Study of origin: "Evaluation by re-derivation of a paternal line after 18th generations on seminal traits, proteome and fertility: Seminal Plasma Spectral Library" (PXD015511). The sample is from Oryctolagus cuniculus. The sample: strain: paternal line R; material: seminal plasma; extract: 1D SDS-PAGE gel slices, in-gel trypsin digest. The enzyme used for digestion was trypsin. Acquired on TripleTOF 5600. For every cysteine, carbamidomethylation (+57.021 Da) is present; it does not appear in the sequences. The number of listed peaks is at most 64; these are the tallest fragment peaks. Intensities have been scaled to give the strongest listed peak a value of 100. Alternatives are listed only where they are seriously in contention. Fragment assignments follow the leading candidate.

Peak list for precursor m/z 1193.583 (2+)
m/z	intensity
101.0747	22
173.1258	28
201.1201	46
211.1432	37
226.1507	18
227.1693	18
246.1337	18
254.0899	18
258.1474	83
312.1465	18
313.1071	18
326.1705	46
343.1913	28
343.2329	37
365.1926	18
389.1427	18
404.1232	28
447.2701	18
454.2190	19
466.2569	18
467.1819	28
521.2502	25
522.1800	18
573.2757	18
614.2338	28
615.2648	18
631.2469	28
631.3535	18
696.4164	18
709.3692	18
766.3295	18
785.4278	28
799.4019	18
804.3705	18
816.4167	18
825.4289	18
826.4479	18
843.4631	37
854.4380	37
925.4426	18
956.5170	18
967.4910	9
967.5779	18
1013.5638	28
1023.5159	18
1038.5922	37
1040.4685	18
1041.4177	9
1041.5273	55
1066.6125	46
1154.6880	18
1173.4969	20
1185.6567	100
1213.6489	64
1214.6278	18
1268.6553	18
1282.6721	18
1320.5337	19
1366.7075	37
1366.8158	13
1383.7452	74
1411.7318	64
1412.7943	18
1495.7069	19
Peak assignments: 522.1800 -> y4+, 1173.4969 -> y10+, 201.1201 -> b2+ +SL, 258.1474 -> b3+ +G, 854.4380 -> b8+, 1213.6489 -> b11+ +IVF, 1411.7318 -> b13+ +PT, 173.1258 -> a2+, 1185.6567 -> a11+, 1383.7452 -> a13+, 326.1705 -> internal-LPD, 389.1427 -> internal-CID
Candidate: SLGLPDDRIVFPTPIDQCIDD
Est. probability: 0.90
Formula: C104H164N26O36S; Monoisotopic mass: 2385.1522 Da; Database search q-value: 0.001; Species: Oryctolagus cuniculus; Measured neutral mass: 2385.151 Da; Order taken from the database: S1-L2, L4-R8, I9-F11, P12-T13, P14-Q17, C18-D21